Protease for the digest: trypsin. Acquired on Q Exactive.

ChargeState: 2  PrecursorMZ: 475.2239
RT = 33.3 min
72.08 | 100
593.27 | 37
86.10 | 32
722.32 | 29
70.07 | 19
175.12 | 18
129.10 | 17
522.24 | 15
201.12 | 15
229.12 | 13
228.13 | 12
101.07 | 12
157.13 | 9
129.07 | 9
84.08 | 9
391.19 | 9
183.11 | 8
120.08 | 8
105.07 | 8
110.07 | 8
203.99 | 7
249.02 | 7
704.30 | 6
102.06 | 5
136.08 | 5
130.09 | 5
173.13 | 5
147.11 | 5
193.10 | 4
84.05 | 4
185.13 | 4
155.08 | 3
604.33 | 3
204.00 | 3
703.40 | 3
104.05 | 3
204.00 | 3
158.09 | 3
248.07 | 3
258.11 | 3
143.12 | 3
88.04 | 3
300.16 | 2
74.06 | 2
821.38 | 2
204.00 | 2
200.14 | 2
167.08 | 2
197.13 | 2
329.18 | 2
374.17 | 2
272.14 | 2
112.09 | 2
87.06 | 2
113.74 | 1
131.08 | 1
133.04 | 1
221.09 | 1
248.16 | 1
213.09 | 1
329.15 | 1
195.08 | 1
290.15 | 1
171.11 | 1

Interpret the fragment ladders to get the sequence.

Precursor m/z 475.2239, charge 2+, neutral mass 948.433 Da.

y ladder (C-terminus first), start = water + proton (19.018):
y1 175.12: +156.10 = R
y2 290.15: +115.03 = D
y3 391.19: +101.04 = T
y4 522.24: +131.05 = M
y5 593.27: +71.03 = A
y6 722.32: +129.05 = E
y7 821.38: +99.06 = V
Gap from the last y ion to MH+: 128.06 = possibly Q, or A + G (order not shown)

The b series goes from the N-terminus, and its starting value is a proton (1.007):
b? 129.07: +128.06 = possibly Q, or A + G (order not shown)
b? 228.13: +99.06 = V

Result: (128.06 Da)VEAMTDR, incomplete where a mass is shown.

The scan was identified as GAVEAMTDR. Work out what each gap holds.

GA weighs 128.059, for the gap of 128.06.
The whole peptide comes to 948.433 Da, against 948.433 measured.

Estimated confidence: 99%
Annotated peaks: 72.08 (imm. V), 74.06 (imm. T), 84.05 (imm. E-H2O), 88.04 (imm. D), 101.07 (a2), 102.06 (imm. E), 104.05 (imm. M), 112.09 (imm. R-NH3), 129.07 (b2), 143.12 (internal AV-CO), 158.09 (y1-NH3), 171.11 (internal AV), 175.12 (y1), 200.14 (a3), 201.12 (internal VE-CO), 228.13 (b3), 229.12 (internal VE), 272.14 (y2-H2O), 290.15 (y2), 300.16 (internal AVE), 374.17 (y3-NH3), 391.19 (y3), 522.24 (y4), 593.27 (y5), 704.30 (y6-H2O), 722.32 (y6), 821.38 (y7)